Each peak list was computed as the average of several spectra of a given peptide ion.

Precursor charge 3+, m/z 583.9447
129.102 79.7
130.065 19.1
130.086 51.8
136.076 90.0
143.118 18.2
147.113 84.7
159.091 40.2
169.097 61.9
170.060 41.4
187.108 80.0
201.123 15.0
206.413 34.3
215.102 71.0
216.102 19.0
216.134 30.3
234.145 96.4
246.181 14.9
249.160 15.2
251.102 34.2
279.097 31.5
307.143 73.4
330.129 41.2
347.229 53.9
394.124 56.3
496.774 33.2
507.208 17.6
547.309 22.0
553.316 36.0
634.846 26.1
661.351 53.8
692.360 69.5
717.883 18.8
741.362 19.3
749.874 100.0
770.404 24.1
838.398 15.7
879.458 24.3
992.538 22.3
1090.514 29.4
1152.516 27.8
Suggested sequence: (hex)-VDDY(ph)IIKNAELSK (good)
Formula: C73H121N16O31P | Theoretical neutral mass: 1748.8121 Da | Protein match: Pole-localizer protein TmaR (tmaR, P0A8M6) | Order not fixed by the main ion series: V1-K7, A9-E10
Annotated peaks: y1-H2O (129.102), y1-NH3 (130.086), imm(Y) (136.076), y1 (147.113), y2-H2O (216.134), y2 (234.145), y3 (347.229), y5 (547.309), y6 (661.351)

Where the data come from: organism=Escherichia coli. Which fragmentation method? HCD.